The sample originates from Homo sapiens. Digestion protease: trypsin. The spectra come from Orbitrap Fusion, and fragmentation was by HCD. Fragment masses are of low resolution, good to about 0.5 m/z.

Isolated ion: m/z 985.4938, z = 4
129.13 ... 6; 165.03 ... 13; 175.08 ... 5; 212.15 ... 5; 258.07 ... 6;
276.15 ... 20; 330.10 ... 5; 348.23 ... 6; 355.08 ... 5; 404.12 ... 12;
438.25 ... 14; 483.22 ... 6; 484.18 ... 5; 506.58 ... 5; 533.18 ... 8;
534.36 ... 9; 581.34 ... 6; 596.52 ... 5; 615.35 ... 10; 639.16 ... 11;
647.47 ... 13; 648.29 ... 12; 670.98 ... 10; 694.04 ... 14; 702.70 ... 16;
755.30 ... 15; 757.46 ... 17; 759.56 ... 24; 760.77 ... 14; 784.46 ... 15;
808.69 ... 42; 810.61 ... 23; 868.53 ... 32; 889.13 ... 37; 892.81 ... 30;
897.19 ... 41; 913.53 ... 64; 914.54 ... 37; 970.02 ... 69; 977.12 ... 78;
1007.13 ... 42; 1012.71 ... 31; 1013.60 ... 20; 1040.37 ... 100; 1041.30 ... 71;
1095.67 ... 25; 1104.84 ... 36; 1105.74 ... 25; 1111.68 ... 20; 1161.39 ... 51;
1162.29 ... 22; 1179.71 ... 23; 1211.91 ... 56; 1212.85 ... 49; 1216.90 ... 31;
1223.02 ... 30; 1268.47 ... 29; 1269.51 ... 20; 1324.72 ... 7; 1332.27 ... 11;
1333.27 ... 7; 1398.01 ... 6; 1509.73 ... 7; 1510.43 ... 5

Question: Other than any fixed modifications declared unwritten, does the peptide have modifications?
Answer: Yes, the peptide bears oxidation on M1 and oxidation on M6.

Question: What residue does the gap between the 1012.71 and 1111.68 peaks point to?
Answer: Taking the difference yields 98.97, in agreement with valine (V), residue mass 99.07.

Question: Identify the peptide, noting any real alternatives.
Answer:
* M[Oxidation]QQENM[Oxidation]KPQEQLTLEPYERDHAVVVGVYRPPPK [0.99]

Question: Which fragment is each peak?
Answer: y1-18 at 129.13; b2-18 at 258.07; b2 at 276.15; b3 at 404.12; y4 at 438.25; b4 at 533.18; b10^2+ at 639.16; b5 at 647.47; y18^3+ or b11-18^2+ at 694.04; b11^2+ at 702.70; y6 at 757.46; b12^2+ at 759.56; y8 at 913.53; y8 isotope at 914.54; y9 at 1012.71; y9 isotope at 1013.60; y18^2+ at 1040.37; y19-18^2+ at 1095.67; y19^2+ at 1104.84; y10 at 1111.68; y20^2+ at 1161.39; y30^3+ at 1179.71; y21^2+ at 1211.91; y22^2+ at 1268.47; y23^2+ at 1332.27; y26^2+ at 1509.73

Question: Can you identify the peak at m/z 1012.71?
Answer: The peak at m/z 1012.71 belongs to y9, i.e. the last 9 residues (VGVYRPPPK), charge 1+.

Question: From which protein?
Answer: rRNA 2'-O-methyltransferase fibrillarin (FBL, P22087), residues 286 to 318.